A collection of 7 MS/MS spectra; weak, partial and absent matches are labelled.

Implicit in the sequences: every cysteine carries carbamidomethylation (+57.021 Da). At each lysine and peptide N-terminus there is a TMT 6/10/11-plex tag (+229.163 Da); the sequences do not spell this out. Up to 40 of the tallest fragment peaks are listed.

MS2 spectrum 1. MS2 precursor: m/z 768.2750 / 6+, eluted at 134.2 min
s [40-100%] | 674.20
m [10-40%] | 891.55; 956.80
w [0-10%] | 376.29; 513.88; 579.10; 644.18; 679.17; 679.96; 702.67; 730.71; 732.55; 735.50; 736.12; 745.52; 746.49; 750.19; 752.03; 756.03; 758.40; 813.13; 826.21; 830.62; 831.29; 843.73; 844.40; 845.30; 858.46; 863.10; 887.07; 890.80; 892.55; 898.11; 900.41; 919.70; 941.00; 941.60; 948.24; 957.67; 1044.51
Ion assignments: {"y1": 376.29, "b7": 844.40, "b9": 1044.51}
Peptide matches:
1) EGNASGVSLLEALDTILPPTRPTDKPLRLPLQDVYK, probability 0.60
2) anything else, probability 0.40
Precursor neutral mass: 4603.606 Da

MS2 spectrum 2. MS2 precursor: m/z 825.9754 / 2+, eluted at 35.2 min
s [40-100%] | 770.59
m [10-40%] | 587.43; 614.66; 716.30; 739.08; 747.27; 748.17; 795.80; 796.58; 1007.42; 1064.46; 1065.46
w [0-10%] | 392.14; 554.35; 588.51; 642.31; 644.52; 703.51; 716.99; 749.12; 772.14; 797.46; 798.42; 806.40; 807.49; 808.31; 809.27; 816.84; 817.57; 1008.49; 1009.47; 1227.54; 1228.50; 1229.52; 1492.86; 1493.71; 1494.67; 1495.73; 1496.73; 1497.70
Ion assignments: {"b1": 587.43, "b1 isotope": 588.51, "y8": 642.31, "b2": 644.52, "b13++": 703.51, "b14++": 739.08, "a4": 770.59, "precursor-H2O++": 816.84, "y13": 1007.42, "y13 isotope": 1008.49, "y14": 1064.46, "y14 isotope": 1065.46}
Peptide matches:
1) KGPGPGGPGGAGGAR, probability 0.90
Cleavages seen: 5 of 14 | Precursor neutral mass: 1649.936 Da | Stretches of unproven order: P3-G7, P8-G13

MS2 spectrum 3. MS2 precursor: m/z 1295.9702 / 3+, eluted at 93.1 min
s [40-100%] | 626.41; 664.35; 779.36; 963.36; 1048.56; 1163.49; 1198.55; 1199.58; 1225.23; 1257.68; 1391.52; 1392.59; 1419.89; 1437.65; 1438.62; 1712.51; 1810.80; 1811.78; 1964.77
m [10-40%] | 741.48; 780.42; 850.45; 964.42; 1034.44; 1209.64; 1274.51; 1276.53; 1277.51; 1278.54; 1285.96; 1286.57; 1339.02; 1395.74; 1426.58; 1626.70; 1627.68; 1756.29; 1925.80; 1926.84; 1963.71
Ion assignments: {"b5": 741.48, "b7": 1048.56, "y8": 1209.64, "y20++": 1225.23, "b21++": 1257.68, "b9": 1274.51, "b22++": 1339.02, "b23++": 1395.74, "y23++": 1419.89, "y10-NH3": 1426.58, "b10": 1437.65, "b10 isotope": 1438.62, "b28++": 1712.51, "b29++": 1756.29}
Peptide matches:
1) SPLTICFPEYPGSNTYEDAAAYIQTQFESK, probability 0.60
2) anything else, probability 0.40
Precursor neutral mass: 3884.889 Da

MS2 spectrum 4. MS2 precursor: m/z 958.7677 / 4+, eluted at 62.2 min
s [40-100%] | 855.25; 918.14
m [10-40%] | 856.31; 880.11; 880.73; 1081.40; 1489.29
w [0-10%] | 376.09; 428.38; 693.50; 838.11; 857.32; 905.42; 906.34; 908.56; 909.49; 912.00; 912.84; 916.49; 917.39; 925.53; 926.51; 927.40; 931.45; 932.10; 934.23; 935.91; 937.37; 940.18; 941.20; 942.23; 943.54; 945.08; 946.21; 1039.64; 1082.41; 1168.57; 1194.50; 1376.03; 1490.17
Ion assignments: {"y7": 855.25, "y7 isotope": 856.31, "b19+++": 880.11, "b20+++": 918.14, "b12++": 925.53, "b14++": 1039.64, "y9": 1081.40, "y9 isotope": 1082.41, "y10": 1194.50, "b22++": 1489.29}
Peptide matches:
1) IICILSHPIKNTNDANSCQIIIPQNQVNR, probability 0.60
2) anything else, probability 0.40
Precursor neutral mass: 3831.042 Da

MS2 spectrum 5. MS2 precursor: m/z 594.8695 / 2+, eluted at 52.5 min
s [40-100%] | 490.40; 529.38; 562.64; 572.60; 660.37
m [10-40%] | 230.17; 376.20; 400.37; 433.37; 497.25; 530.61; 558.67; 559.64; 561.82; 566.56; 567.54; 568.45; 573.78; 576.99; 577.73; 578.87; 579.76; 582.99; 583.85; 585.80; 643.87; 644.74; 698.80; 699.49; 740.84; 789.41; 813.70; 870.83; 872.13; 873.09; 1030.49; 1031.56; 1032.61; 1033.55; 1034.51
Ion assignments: {"y1": 376.20, "b2": 400.37, "y2": 433.37, "y3": 490.40, "b3": 529.38, "precursor-H2O++": 585.80, "y5": 660.37, "b5": 699.49, "y6": 789.41}
Peptide matches:
1) GIEAVGGK, probability 0.75
2) anything else, probability 0.25
Precursor neutral mass: 1187.724 Da

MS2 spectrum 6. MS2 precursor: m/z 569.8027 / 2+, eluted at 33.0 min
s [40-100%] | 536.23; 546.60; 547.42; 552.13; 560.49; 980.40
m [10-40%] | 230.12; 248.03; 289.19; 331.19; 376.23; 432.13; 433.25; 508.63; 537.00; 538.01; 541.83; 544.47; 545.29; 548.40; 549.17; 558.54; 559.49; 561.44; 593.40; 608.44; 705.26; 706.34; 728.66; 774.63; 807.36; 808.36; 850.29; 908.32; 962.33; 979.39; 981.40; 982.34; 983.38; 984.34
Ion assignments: no assignments
Peptide matches: no confident match
Precursor neutral mass: 1137.591 Da

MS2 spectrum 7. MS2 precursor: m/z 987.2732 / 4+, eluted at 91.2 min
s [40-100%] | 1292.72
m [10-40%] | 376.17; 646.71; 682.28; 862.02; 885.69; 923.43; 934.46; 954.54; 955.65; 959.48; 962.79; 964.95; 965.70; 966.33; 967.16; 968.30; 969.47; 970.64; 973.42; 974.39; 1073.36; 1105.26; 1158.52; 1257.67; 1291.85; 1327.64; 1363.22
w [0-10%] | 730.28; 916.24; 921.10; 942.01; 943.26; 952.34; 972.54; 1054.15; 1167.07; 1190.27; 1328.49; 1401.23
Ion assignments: {"y1": 376.17, "b12++": 682.28, "b5": 730.28, "y19+++": 862.02, "y20+++": 885.69, "b17++": 965.70, "y23+++": 972.54, "y25+++": 1054.15, "y15++ or y26+++": 1073.36, "y19++": 1291.85, "y20++": 1327.64, "y21++": 1401.23}
Peptide matches:
1) DATNVGDEGGFAPNILENSEALELVKEAIDK, probability 0.90
Cleavages seen: 8 of 30 | Precursor neutral mass: 3945.064 Da | Stretches of unproven order: D1-V5, D7-E8, P13-E17, N18-D30

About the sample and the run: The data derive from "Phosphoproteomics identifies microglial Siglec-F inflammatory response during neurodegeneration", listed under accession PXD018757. Species of origin: Mus musculus. Proteolysis was carried out with trypsin. How were the ions fragmented? By CID. Fragments were measured at unit resolution, so match them within 0.5 m/z.